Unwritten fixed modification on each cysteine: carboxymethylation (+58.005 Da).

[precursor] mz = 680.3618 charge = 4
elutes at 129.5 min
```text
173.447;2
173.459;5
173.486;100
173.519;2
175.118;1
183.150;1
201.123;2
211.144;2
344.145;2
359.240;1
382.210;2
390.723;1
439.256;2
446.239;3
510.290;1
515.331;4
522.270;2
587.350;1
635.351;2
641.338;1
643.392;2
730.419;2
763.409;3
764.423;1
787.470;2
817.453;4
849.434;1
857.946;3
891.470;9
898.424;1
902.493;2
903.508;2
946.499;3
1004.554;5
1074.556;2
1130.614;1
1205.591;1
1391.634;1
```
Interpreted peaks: 175.118 = y1 +R, 359.240 = y3 +LA, 515.331 = y5 +GV, 643.392 = y6 +Q, 730.419 = y7 +S, 817.453 = y8 +S, 946.499 = y9 +E, 1074.556 = y10 +Q, 1205.591 = y11 +M, 857.946 = y16^2, 522.270 = b5, 635.351 = b6 +L, 763.409 = b7 +Q, 382.210 = b7^2, 891.470 = b8 +Q, 446.239 = b8^2, 1004.554 = b9 +L, 849.434 = y16-17^2, 439.256 = PLLD internal, 510.290 = PLLDA internal, 641.338 = PLLDAM internal
Candidate sequences:
1) DAVHVLQQLPLLDAMQESSQGVLAR, probability 0.99
Precursor mass error: +0.4 ppm; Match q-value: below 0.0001; Precursor neutral mass: 2717.418 Da

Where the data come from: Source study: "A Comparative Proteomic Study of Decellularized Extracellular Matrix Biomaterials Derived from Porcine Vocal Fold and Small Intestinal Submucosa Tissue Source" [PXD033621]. Sample organism: Sus scrofa. Proteins were proteolysed with trypsin. For these measurements the instrument was Orbitrap Fusion.